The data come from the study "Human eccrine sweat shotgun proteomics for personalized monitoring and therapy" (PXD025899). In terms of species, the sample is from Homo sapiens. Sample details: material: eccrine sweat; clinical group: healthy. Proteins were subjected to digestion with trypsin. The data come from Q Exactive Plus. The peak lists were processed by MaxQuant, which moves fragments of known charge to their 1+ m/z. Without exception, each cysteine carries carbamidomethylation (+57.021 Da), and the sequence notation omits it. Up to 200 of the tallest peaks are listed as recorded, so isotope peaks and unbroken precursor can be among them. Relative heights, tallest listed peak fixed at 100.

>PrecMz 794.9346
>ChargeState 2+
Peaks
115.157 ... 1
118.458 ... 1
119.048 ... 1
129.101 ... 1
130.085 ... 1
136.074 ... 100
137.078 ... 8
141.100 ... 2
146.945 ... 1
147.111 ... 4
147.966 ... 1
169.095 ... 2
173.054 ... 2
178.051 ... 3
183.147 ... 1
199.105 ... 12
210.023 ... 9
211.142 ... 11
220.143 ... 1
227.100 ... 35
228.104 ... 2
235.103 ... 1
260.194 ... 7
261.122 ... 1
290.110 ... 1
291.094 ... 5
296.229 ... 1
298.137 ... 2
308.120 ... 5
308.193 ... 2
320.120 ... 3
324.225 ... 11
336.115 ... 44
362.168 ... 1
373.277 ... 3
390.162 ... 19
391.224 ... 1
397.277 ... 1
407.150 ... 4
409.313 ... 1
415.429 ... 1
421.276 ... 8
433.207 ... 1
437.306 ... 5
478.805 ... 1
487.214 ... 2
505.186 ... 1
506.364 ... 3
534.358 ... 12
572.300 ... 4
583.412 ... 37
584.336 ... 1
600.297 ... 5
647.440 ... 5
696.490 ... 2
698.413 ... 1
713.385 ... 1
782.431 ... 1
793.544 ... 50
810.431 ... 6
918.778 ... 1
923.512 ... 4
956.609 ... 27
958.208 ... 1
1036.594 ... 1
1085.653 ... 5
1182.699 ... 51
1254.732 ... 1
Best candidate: DGYAPEYPLPLIIK
Probability: 99%
Elemental formula: C77H117N15O21 | Theoretical neutral mass: 1587.8548 Da | Matched intensity: 81% | Source protein: Desmocollin-1 (DSC1, Q08554) | Residues: 218-231 | Observed mass: 1587.855 Da | Termini: one end was not made by the enzyme | Stretches of unproven order: D1-G2, P10-L11
Ion assignments: [(147.11, "y1"), (260.19, "y2"), (373.28, "y3"), (583.41, "y5"), (696.49, "y6"), (397.28, "y7^2"), (956.61, "y8"), (478.81, "y8^2"), (1085.65, "y9"), (1182.70, "y10"), (173.05, "b2"), (336.12, "b3"), (407.15, "b4"), (129.10, "y1-H2O"), (130.09, "y1-NH3"), (308.12, "a3"), (141.10, "int. AP-CO"), (169.10, "int. AP"), (183.15, "int. PL-CO"), (199.11, "int. PE-CO"), (211.14, "int. PL"), (227.10, "int. PE"), (235.10, "int. YA"), (261.12, "int. YP"), (298.14, "int. APE"), (308.19, "int. PLP"), (324.23, "int. LPL"), (390.16, "int. PEY"), (421.28, "int. PLPL"), (437.31, "int. LPLI"), (487.21, "int. PEYP"), (534.36, "int. PLPLI"), (600.30, "int. PEYPL"), (647.44, "int. PLPLII"), (136.07, "immonium Y"), (137.08, "immonium Y iso1"), (228.10, "int. PE iso1")]